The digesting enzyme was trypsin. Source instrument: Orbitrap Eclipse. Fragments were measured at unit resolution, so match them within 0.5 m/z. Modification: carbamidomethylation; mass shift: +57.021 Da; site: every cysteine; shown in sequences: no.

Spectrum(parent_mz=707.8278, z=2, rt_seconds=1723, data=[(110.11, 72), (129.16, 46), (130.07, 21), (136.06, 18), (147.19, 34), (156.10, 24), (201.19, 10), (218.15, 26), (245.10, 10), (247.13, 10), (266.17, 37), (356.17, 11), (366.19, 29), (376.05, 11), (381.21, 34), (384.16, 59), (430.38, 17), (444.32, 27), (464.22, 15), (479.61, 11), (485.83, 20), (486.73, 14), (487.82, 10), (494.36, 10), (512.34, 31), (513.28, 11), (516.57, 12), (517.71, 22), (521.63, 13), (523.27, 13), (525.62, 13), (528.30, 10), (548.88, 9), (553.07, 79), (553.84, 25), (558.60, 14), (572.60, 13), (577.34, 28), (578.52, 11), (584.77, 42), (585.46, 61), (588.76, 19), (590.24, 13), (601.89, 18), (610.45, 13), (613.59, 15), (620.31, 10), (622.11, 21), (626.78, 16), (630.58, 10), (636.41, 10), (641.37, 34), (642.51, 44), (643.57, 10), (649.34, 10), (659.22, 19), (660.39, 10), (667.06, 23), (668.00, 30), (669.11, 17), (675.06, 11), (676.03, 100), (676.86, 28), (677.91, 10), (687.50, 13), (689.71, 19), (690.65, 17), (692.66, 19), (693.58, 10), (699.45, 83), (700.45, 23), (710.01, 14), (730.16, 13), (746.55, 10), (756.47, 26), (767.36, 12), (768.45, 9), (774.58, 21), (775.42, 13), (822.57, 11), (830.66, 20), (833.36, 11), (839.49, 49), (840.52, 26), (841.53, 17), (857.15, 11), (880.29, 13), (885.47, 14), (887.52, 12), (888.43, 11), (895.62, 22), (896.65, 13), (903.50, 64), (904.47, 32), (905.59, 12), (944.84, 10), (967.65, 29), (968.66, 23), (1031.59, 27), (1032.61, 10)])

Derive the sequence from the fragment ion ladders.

Precursor neutral mass is 1413.641 Da (m/z 707.8278, charge state 2+).

The y series is read from the C-terminus and starts from water plus a proton (19.018):
y1 147.19: +128.17 = K/Q
y2 218.15: +70.96 = A
y3 381.21: +163.06 = Y
y4 528.30: +147.09 = tentatively F, or M(+15.99)
y5 641.37: +113.07 = L/I
y6 756.47: +115.10 = D
y7 903.50: +147.03 = F
y8 1031.59: +128.09 = K/Q
Final y -> MH+: 383.06 = an unassigned stretch

From a start of one proton (1.007), the b ions read from the N-terminal end:
b2 247.13: +246.12 = a gap (could be D + M, or F + V, or M(+15.99) + V, in either order)
b3 384.16: +137.03 = H
b4 512.34: +128.18 = K/Q
b ion 887.52: +375.18 = an unassigned stretch

Partial sequence: [246.12 Da]H(K/Q)FDL[147.09 Da]YA(K/Q). L = Leu or Ile.

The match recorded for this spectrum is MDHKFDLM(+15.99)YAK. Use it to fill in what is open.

MD weighs 246.067, for the gap of 246.12.
M(+15.99) weighs 147.035, for the gap of 147.09.
Peptide mass: 1413.642 Da (calculated).

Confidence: 99%
Ions assigned: 110.11 is imm. H; 129.16 is y1-H2O; 136.06 is imm. Y; 147.19 is y1; 201.19 is y2-NH3; 218.15 is y2; 247.13 is b2; 356.17 is a3; 366.19 is b3-H2O; 381.21 is y3; 384.16 is b3; 494.36 is b4-H2O; 512.34 is b4; 513.28 is b4 isotope; 528.30 is y4; 584.77 is y9 2+; 641.37 is y5; 642.51 is y10 2+; 756.47 is y6; 885.47 is y7-H2O; 887.52 is b7; 903.50 is y7; 904.47 is y7 isotope; 1031.59 is y8; 1032.61 is y8 isotope